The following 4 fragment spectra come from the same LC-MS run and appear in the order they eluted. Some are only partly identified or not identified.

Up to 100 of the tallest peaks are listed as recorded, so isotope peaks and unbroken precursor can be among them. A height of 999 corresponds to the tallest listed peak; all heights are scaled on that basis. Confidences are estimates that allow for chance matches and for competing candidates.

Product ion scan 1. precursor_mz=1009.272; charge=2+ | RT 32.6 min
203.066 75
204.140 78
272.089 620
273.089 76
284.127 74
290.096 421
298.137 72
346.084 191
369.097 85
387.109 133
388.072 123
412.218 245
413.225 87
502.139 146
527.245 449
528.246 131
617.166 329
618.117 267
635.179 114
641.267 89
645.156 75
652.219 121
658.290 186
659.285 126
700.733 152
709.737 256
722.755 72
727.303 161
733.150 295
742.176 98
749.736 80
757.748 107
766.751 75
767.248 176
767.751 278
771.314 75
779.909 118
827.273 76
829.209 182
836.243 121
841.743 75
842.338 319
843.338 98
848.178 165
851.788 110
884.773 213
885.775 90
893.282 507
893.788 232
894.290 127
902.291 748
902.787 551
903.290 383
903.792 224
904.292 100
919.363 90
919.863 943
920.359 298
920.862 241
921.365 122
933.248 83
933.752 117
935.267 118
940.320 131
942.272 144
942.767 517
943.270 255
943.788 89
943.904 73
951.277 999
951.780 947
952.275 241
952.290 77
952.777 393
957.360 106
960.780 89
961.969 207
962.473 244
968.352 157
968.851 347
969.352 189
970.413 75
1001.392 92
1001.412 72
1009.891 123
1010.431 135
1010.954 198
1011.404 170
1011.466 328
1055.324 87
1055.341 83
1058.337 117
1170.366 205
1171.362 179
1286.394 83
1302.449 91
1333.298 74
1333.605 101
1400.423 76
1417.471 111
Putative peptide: SPLNDMS[+79.9663]DDDDDDDSS[+79.9663]D
Conf.: 90%
Could also be: SPLNDMS[+79.9663]DDDDDDDS[+79.9663]SD (5%)
The site of the modification is ambiguous.
Modified residues: phosphorylation on S7 and phosphorylation on S16 | Explained intensity: 21% | Neutral mass: 2016.529 Da
Peak identities (first sequence):
- 388.072: y3
- 618.117: y5
- 733.150: y6
- 848.178: y7
- 412.218: b4
- 527.245: b5
- 658.290: b6
- 940.320: b8
- 1055.341: b9
- 1170.366: b10
- 1400.423: b12
- 203.066: y2-H3PO4
- 290.096: y3-H3PO4
- 635.179: y6-H3PO4
- 641.267: b6-NH3
- 727.303: b7-H3PO4
- 842.338: b8-H3PO4
- 957.360: b9-H3PO4
- 1302.449: b12-H3PO4
- 1417.471: b13-H3PO4
- 413.225: b4 iso1
- 528.246: b5 iso1
- 843.338: b8-H3PO4 iso1
- 1171.362: b10 iso1

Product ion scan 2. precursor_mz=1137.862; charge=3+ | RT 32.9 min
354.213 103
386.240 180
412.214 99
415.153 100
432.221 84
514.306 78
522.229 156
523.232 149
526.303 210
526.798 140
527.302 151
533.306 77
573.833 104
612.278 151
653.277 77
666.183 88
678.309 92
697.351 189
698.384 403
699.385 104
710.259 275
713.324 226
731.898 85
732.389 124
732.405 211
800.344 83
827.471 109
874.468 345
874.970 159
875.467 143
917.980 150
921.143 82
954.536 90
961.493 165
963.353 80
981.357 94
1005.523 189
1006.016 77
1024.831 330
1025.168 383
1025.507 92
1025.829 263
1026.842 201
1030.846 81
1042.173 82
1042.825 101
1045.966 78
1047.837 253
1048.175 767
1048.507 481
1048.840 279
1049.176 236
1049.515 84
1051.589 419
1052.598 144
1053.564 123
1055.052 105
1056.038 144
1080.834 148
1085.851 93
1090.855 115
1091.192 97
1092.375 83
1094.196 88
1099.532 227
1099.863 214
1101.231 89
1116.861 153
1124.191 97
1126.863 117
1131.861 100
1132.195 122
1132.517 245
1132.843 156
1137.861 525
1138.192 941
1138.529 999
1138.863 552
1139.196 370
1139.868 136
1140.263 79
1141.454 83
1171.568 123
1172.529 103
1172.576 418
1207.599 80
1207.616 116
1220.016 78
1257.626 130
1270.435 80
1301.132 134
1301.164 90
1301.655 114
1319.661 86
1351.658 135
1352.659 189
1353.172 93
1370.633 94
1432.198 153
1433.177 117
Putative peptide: ATS[+79.9663]PLC[+57.0215]TSTASM[+15.9949]VSSSPSTPSNIPQKPSQPAAK
Conf.: 80%
Could also be: AT[+79.9663]SPLC[+57.0215]TSTASM[+15.9949]VSSSPSTPSNIPQKPSQPAAK (10%)
The site of the modification is ambiguous.
Neutral mass: 3410.564 Da
Peak identities (first sequence):
- 386.240: y4
- 514.306: y5
- 698.384: y7
- 954.536: y9
- 1051.589: y10
- 526.303: y10²⁺
- 731.898: y14²⁺
- 874.468: y17²⁺
- 917.980: y18²⁺
- 961.493: y19²⁺
- 1171.568: y23²⁺
- 1257.626: y25²⁺
- 1301.132: y26²⁺
- 1351.658: y27²⁺
- 1024.831: y30³⁺
- 710.259: b6
- 573.833: y11-H2O²⁺
- 1319.661: y27-CH4SO²⁺
- 612.278: b6-H3PO4
- 713.324: b7-H3PO4
- 800.344: b8-H3PO4
- 981.357: b9-H2O
- 1131.861: parent-H2O³⁺
- 1137.861: parent³⁺
- 354.213: internal PQK
- 699.385: y7 iso1
- 874.970: y17²⁺ iso1
- 875.467: y17²⁺ iso2
- 1025.168: y30³⁺ iso1
- 1025.507: y30³⁺ iso2
- 1052.598: y10 iso1
- 1132.195: parent-H2O³⁺ iso1
- 1138.192: parent³⁺ iso1
- 1138.529: parent³⁺ iso2
- 1138.863: parent³⁺ iso3

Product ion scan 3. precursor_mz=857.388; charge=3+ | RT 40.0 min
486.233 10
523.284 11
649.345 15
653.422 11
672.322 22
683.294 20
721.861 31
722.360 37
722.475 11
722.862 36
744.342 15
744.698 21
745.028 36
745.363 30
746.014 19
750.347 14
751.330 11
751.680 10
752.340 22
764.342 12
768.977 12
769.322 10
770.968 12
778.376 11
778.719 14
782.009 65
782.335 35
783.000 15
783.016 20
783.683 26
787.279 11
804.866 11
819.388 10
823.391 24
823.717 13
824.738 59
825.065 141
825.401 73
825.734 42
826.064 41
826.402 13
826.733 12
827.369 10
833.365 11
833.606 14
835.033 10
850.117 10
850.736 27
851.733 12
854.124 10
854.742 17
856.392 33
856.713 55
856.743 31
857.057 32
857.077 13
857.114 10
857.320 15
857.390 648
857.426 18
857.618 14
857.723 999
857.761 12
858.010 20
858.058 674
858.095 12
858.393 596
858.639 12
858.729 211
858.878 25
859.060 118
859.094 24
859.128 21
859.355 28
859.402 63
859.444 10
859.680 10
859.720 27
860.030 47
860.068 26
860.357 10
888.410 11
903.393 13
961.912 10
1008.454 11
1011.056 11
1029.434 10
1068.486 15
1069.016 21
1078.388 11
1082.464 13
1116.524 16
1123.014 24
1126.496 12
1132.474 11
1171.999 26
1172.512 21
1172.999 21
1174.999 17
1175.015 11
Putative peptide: KVPSEAS[+79.9663]FSDVHLEEGESNSLTK
Conf.: 40%
Could also be: KVPSEASFS[+79.9663]DVHLEEGESNSLTK (35%); KVPS[+79.9663]EASFSDVHLEEGESNSLTK (10%)
The site of the modification is ambiguous.
Neutral mass: 2569.142 Da
Peak identities (first sequence):
- 649.345: y6
- 778.376: y7
- 672.322: y12²⁺
- 721.861: y13²⁺
- 1171.999: y21²⁺
- 1123.014: y21-H3PO4²⁺
- 523.284: b5-H2O
- 819.388: b15-H3PO4²⁺
- 824.738: parent-H3PO4³⁺
- 857.390: parent³⁺
- 722.360: y13²⁺ iso1
- 722.862: y13²⁺ iso2
- 857.723: parent³⁺ iso1
- 858.058: parent³⁺ iso2
- 858.393: parent³⁺ iso3

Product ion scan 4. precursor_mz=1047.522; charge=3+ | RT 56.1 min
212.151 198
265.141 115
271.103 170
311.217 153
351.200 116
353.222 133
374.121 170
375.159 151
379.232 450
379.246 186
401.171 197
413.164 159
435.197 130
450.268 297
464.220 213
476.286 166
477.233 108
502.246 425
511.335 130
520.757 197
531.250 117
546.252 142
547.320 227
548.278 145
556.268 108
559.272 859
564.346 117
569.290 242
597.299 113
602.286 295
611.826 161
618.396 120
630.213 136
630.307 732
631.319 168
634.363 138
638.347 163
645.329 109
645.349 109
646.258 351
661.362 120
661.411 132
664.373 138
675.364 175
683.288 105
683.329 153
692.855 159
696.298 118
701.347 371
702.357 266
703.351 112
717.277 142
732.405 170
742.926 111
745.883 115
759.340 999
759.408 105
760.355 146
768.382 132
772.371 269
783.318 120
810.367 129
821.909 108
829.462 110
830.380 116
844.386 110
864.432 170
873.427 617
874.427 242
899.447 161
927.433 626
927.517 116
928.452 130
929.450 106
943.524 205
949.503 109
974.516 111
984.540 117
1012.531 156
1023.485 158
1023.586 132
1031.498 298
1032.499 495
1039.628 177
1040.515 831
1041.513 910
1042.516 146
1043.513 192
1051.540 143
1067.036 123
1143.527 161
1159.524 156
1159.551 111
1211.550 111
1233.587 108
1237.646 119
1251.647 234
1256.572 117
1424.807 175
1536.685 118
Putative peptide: LPS[+79.9663]PLGNPALPLVSAVSNSSQGTTAAAGPEEK
Conf.: 90%
Could also be: none found
Modified residues: phosphorylation on S3 | Explained intensity: 43% | Neutral mass: 3139.544 Da
Peak identities:
- 502.246: y4
- 559.272: y5
- 630.307: y6
- 701.347: y7
- 772.371: y8
- 873.427: y9
- 1031.498: y11
- 1159.551: y12
- 759.340: b7
- 927.433: b9
- 1040.515: b10
- 683.329: y7-H2O
- 844.386: y18-NH3²⁺
- 547.320: b6-H3PO4
- 661.362: b7-H3PO4
- 829.462: b9-H3PO4
- 1023.485: b10-NH3
- 1041.513: parent-H2O³⁺
- 379.232: internal PALP
- 413.164: internal GPEE
- 646.258: internal PS[+79.9663]PLGN
- 874.427: y9 iso1

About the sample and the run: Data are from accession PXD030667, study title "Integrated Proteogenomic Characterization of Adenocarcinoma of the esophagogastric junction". Sample origin: Homo sapiens. Peptides were produced with trypsin as the protease. Measured on autoflex.